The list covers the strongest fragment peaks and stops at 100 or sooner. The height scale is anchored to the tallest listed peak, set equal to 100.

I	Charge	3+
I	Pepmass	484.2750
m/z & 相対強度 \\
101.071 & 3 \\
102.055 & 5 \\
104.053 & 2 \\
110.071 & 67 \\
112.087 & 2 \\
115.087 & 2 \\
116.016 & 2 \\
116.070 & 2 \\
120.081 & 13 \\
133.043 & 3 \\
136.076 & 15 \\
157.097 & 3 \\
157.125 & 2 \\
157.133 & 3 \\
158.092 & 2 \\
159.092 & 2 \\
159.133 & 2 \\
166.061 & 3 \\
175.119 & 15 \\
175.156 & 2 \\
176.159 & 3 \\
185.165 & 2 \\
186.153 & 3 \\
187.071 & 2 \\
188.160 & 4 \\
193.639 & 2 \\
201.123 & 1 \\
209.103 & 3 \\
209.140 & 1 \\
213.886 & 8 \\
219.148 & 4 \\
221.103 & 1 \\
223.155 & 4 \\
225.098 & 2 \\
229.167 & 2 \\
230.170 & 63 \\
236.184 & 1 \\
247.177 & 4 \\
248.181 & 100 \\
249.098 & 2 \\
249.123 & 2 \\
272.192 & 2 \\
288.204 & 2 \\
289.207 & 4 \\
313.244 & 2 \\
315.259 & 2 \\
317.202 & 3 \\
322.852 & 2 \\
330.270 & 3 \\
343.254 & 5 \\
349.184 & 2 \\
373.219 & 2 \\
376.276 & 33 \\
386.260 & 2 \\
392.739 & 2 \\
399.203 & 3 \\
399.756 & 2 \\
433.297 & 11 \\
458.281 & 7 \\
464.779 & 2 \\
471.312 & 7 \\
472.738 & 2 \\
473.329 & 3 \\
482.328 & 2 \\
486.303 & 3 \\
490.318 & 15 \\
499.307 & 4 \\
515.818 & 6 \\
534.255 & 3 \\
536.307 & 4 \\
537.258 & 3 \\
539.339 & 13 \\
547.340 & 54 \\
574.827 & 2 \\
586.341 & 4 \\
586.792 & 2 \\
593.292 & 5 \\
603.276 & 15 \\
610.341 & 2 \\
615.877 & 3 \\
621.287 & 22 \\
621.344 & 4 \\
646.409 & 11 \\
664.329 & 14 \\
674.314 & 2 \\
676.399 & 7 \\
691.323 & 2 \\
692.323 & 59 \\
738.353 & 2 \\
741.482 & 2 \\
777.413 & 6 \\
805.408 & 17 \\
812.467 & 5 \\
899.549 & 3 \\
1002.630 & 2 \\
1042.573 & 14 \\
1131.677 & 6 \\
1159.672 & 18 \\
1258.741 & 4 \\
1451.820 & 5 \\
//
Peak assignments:
mz,ion
376.276,y1
433.297,y2
490.318,y3
547.340,y4
646.409,y5
317.202,b1
534.255,b3
621.287,b4
692.323,b5
805.408,b6
899.549,y8-18
603.276,b4-18
674.314,b5-18
289.207,a1
593.292,a4
664.329,a5
777.413,a6
133.043,immonium C(cam)
230.170,intact tag
Candidate: (+229.16)-SC(+57.02)GSAIVGGGK(+229.16)
How sure: 99%
Could also be: n/a
Mods: a TMT 6/10/11-plex tag on the N-terminus, carbamidomethylation on C2 and a TMT 6/10/11-plex tag on K11; Monoisotopic mass: 1449.8015 Da; Mass error: +1.1 ppm; Intensity explained: 43%; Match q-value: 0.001

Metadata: The origin of the sample is Homo sapiens. Digestion protease: trypsin. The mass spectrometer was Q Exactive HF-X. The software merged each recognised isotope cluster into one peak at charge 1.